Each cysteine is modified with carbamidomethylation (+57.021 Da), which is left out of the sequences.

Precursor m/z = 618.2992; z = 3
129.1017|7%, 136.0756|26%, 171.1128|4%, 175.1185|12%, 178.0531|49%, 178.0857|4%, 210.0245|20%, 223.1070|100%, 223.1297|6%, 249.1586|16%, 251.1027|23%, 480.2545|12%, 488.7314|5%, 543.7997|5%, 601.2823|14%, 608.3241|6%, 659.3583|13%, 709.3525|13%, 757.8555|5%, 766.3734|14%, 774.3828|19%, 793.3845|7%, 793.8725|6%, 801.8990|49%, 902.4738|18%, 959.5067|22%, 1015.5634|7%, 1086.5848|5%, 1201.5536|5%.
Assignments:
175.12 → y_1 +R
659.36 → y_5
774.38 → y_6 +D
902.47 → y_7 +K
1015.56 → y_8 +L
1086.58 → y_9 +A
543.80 → y_9^2
608.32 → y_10^2 +E
709.35 → y_12^2 +SD
766.37 → y_13^2 +N
801.90 → y_14^2 +A
251.10 → b_2 +SY
757.86 → y_13-NH3^2
793.38 → y_14-NH3^2
223.11 → a_2
136.08 → imm Y
Sequences that fit:
#1 SYANSDEALKDNWLAR: secure, 99%
Mods: none
Monoisotopic mass: 1851.8751 Da
Bond coverage: 10 of 15
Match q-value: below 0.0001
Protein's organism: Amycolatopsis mediterranei
Precursor neutral mass: 1851.876 Da
Order not fixed by the main ion series: S1-Y2, S5-D6, N12-A15

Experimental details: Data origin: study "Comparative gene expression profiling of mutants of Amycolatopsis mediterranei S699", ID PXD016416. Source organism: Amycolatopsis mediterranei S699. Enzyme used for proteolysis: trypsin. Spectra were acquired on Q Exactive.